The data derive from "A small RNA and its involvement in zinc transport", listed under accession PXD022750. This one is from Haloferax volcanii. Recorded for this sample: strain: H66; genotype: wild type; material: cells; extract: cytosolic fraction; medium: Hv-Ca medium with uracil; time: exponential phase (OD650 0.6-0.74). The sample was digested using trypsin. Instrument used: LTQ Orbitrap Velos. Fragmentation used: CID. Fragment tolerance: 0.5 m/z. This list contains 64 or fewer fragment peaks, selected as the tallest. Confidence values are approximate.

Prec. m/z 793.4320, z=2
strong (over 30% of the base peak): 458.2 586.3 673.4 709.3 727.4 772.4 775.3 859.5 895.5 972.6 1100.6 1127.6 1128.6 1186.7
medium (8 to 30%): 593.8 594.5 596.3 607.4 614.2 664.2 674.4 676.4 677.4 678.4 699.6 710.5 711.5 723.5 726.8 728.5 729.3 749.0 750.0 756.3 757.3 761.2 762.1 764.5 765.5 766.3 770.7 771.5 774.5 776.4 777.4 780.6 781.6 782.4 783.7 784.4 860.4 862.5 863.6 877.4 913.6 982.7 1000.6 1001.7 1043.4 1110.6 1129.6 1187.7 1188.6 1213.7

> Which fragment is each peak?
[(458.2, "y_4"), (586.3, "y_5"), (596.3, "b_7-H2O"), (607.4, "y_12++"), (614.2, "b_7"), (673.4, "y_6"), (674.4, "y_6 iso1"), (727.4, "b_8"), (728.5, "b_8 iso1"), (772.4, "y_7"), (784.4, "parent-H2O++"), (859.5, "y_8"), (860.4, "y_8 iso1"), (895.5, "b_10-H2O"), (972.6, "y_9"), (1000.6, "b_11"), (1001.7, "b_11 iso1"), (1100.6, "y_11"), (1110.6, "b_12-H2O"), (1128.6, "b_12"), (1129.6, "b_12 iso1"), (1213.7, "y_12")]

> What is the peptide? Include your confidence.
DGTVLGAISVSQPVSR
Reliability: confident, 99%

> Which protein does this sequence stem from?
Helix-turn-helix domain-containing protein (FQA18_09180, A0A558GAX7), residues 211 to 226.